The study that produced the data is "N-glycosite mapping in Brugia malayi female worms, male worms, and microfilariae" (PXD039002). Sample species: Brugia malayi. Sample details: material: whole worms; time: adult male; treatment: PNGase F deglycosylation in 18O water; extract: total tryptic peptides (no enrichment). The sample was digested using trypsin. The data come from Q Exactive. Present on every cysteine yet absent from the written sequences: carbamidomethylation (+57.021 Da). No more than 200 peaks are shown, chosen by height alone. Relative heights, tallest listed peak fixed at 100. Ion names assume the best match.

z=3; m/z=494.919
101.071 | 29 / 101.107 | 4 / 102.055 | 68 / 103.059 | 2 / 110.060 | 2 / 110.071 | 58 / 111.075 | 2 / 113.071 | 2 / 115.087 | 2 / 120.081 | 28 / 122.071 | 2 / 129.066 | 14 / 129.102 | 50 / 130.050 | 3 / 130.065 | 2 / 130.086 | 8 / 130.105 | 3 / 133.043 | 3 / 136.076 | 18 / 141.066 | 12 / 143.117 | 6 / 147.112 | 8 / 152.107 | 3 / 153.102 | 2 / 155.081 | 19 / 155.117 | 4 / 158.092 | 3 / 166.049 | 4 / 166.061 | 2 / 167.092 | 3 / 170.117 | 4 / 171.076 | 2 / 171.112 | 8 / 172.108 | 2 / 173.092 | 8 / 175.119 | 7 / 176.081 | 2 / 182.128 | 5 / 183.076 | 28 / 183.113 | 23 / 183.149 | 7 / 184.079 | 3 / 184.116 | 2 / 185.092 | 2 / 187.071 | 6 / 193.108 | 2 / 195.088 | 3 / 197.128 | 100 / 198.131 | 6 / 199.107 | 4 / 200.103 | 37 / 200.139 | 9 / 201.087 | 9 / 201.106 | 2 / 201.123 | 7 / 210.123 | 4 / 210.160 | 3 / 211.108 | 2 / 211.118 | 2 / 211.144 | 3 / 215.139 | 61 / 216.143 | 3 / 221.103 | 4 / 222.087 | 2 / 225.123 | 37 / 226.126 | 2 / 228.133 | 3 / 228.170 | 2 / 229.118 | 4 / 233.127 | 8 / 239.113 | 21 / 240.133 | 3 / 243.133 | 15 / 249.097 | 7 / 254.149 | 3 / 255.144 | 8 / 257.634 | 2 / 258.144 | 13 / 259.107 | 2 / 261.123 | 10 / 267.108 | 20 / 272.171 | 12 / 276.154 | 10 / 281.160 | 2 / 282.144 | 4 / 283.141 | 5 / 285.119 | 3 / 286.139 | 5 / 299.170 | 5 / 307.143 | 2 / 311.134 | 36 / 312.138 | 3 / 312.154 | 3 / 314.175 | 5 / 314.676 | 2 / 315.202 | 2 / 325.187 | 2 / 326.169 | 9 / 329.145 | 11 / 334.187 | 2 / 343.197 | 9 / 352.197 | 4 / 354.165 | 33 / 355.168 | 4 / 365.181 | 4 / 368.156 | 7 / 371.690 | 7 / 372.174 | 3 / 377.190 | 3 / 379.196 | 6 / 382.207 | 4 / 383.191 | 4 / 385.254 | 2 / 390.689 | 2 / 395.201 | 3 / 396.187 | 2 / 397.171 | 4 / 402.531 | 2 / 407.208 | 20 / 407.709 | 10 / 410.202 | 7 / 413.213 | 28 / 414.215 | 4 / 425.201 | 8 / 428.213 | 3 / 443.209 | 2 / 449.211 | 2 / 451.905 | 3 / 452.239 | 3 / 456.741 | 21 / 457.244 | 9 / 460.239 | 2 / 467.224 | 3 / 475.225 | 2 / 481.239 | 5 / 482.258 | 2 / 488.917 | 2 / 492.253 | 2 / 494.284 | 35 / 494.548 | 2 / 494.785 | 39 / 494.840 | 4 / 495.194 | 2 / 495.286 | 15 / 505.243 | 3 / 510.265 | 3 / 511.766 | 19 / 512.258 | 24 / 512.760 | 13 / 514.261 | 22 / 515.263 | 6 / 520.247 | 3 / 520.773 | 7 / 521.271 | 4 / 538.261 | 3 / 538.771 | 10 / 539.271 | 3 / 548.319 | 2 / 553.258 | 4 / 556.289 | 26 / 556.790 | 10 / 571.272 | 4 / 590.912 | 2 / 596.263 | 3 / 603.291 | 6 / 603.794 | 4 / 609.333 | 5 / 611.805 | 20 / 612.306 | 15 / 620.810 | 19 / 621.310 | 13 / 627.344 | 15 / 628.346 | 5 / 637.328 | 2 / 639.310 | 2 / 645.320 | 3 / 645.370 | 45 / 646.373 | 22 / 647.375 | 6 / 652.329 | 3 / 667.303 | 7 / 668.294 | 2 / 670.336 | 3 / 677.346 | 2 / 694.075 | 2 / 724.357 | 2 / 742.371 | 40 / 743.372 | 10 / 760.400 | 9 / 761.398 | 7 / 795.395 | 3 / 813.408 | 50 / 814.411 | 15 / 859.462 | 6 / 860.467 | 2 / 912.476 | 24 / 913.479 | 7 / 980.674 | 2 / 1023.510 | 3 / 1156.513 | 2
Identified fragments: 101.071 -> immonium Q, 101.107 -> immonium K, 102.055 -> a1, 103.059 -> a1 13C, 110.071 -> immonium H, 111.075 -> immonium H 13C, 129.102 -> y1-H2O, 130.086 -> y1-NH3, 143.117 -> int. VA-CO, 147.112 -> y1, 171.112 -> int. VA, 172.108 -> int. AQ-CO, 173.092 -> int. EA-CO, 183.076 -> int. EA-H2O, 184.079 -> int. EA-H2O 13C, 187.071 -> int. AD, 200.103 -> int. AQ, 200.139 -> int. QV-CO, 201.087 -> int. EA, 201.106 -> int. AQ 13C, 201.123 -> int. DL-CO, 211.118 -> int. TH-CO, 215.139 -> a2, 216.143 -> a2 13C, 221.103 -> int. TH-H2O, 225.123 -> b2-H2O, 226.126 -> b2-H2O 13C, 228.133 -> int. QV, 229.118 -> int. DL, 239.113 -> int. TH, 243.133 -> b2, 249.097 -> int. HE-H2O, 257.634 -> y4(2+), 258.144 -> y2-H2O, 267.108 -> int. HE, 276.154 -> y2, 286.139 -> int. VAD, 299.170 -> int. AQV, 311.134 -> int. EAQ-H2O, 312.138 -> int. EAQ-H2O 13C, 314.175 -> y5(2+), 314.676 -> y5(2+) 13C, 329.145 -> int. EAQ, 334.187 -> int. LTH-H2O, 352.197 -> int. LTH, 354.165 -> b3-H2O, 355.168 -> b3-H2O 13C, 368.156 -> int. THE, 371.690 -> y6(2+), 372.174 -> b3, 395.201 -> y3-H2O, 396.187 -> y3-NH3, 407.208 -> y7(2+), 407.709 -> y7(2+) 13C, 413.213 -> y3, 414.215 -> y3 13C, 425.201 -> b4-H2O, 428.213 -> int. EAQV, 443.209 -> b4, 451.905 -> y12(3+), 452.239 -> y12(3+) 13C, 456.741 -> y8(2+), 457.244 -> y8(2+) 13C, 467.224 -> int. DLTH, 481.239 -> int. LTHE, 488.917 -> precursor-H2O(3+), 511.766 -> y9-H2O(2+), 512.258 -> y9-NH3(2+), 512.760 -> y9-NH3(2+) 13C, 514.261 -> y4, 515.263 -> y4 13C, 520.773 -> y9(2+), 521.271 -> y9(2+) 13C, 553.258 -> b5-H2O, 556.289 -> y10(2+), 556.790 -> y10(2+) 13C, 571.272 -> b5, 609.333 -> y5-H2O, 611.805 -> y11-H2O(2+), 612.306 -> y11-H2O(2+) 13C, 620.810 -> y11(2+), 621.310 -> y11(2+) 13C, 627.344 -> y5, 628.346 -> y5 13C, 652.329 -> b6-H2O, 670.336 -> b6, 677.346 -> y12(2+), 742.371 -> y6, 743.372 -> y6 13C, 795.395 -> y7-H2O, 813.408 -> y7, 814.411 -> y7 13C, 912.476 -> y8, 913.479 -> y8 13C, 1023.510 -> y9-NH3
What it could be: {"ELEAQVADLTHEK": "secure, 99%"}
PTMs: none | Chemical formula: C63H103N17O24 | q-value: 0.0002 | Protein match: BMA-MYO-3 (Bma-myo-3, A0A1P6BIP7) | Residues whose order the peaks leave open: none